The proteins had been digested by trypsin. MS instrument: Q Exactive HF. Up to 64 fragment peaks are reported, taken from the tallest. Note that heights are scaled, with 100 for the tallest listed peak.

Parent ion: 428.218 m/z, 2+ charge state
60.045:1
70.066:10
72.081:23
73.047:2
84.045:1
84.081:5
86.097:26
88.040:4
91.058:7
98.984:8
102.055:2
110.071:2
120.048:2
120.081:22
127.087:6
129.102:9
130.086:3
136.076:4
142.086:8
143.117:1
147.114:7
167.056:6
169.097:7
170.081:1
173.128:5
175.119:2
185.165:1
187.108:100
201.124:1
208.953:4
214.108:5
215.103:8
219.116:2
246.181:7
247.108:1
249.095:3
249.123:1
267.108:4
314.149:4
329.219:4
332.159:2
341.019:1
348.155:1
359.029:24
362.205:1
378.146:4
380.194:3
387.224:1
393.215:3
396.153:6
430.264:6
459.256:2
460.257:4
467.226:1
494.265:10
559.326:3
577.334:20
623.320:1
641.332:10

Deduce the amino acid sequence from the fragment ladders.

The neutral mass calculated from the precursor m/z 428.218 and charge 2+ is 854.421 Da.

The y ions, taken from the C-terminus, build up from water plus a proton (19.018):
y1 147.114: +128.096 = K
y2 246.181: +99.067 = V
y3 393.215: +147.034 = M(+15.99)
y4 494.265: +101.050 = T
y5 641.332: +147.067 = F
Interval from the last y ion to the full peptide (MH+): 214.10 = maybe D + V; order not shown

Together the steps give [gap 214.10]FTM[+15.9949]VK, with each open stretch written as its mass.

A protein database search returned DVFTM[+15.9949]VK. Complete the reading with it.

214.10: DV, 214.095 by calculation
Calculated mass 854.421 Da; observed 854.421 Da.

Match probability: 0.98
Assigned peaks: 72.081 imm V | 84.081 imm K-17 | 88.040 a1 | 120.081 imm F | 129.102 y1-18 | 130.086 y1-17 | 147.114 y1 | 187.108 a2 | 215.103 b2 | 246.181 y2 | 249.123 int. FT | 329.219 y3-64 | 393.215 y3 | 430.264 y4-64 | 494.265 y4 | 577.334 y5-64 | 623.320 y5-18 | 641.332 y5